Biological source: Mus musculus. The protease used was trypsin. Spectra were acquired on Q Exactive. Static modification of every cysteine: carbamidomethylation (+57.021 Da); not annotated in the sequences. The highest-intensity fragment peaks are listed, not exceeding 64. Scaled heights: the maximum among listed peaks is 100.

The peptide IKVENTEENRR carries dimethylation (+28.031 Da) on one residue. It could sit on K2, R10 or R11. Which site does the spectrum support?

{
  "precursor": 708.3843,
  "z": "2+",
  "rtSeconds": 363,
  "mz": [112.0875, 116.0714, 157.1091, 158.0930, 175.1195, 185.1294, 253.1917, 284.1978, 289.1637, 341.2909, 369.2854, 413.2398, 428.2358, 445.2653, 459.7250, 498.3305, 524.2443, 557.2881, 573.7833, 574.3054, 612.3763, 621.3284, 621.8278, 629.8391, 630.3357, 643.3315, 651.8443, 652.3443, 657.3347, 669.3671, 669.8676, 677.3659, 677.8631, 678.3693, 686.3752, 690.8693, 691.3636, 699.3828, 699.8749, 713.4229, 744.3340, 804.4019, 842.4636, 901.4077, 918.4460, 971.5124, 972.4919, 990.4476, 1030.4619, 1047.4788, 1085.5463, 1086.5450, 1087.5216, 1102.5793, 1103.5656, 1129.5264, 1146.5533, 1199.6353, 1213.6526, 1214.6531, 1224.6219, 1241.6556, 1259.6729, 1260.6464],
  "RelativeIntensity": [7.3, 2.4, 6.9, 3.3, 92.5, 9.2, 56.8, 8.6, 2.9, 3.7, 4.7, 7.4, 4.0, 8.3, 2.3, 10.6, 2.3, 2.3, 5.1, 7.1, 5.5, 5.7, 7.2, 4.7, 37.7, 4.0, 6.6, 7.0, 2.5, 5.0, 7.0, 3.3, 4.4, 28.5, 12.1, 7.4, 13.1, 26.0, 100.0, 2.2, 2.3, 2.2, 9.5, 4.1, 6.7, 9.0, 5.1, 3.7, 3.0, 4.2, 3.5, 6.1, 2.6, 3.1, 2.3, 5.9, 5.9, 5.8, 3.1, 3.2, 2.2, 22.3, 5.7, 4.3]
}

The site turns out to be K2: IK(me2)VENTEENRR. Ion evidence (b4 at 498.3305, b7 at 842.4636 and b8 at 971.5124) fits K2, not R10. Compatible with y1 at 175.1195, b4 at 498.3305 and b10 at 1241.6556: K2. Not compatible: R11.

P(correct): 0.90
Ion assignments: [(175.1195, "y1"), (445.2653, "y3"), (574.3054, "y4"), (804.4019, "y6"), (918.4460, "y7"), (459.7250, "y7++"), (1047.4788, "y8"), (524.2443, "y8++"), (1146.5533, "y9"), (573.7833, "y9++"), (651.8443, "y10++"), (369.2854, "b3"), (498.3305, "b4"), (612.3763, "b5"), (713.4229, "b6"), (842.4636, "b7"), (971.5124, "b8"), (1085.5463, "b9"), (1241.6556, "b10"), (621.3284, "b10++"), (157.1091, "y1-H2O"), (158.0930, "y1-NH3"), (428.2358, "y3-NH3"), (557.2881, "y4-NH3"), (901.4077, "y7-NH3"), (1030.4619, "y8-NH3"), (1129.5264, "y9-NH3"), (643.3315, "y10-NH3++"), (253.1917, "b2-NH3"), (1224.6219, "b10-NH3"), (341.2909, "a3"), (1213.6526, "a10"), (699.3828, "precursor-H2O++"), (699.8749, "precursor-NH3++"), (112.0875, "imm R-NH3"), (621.8278, "b10++ 13C"), (652.3443, "y10++ 13C"), (1214.6531, "a10 13C")]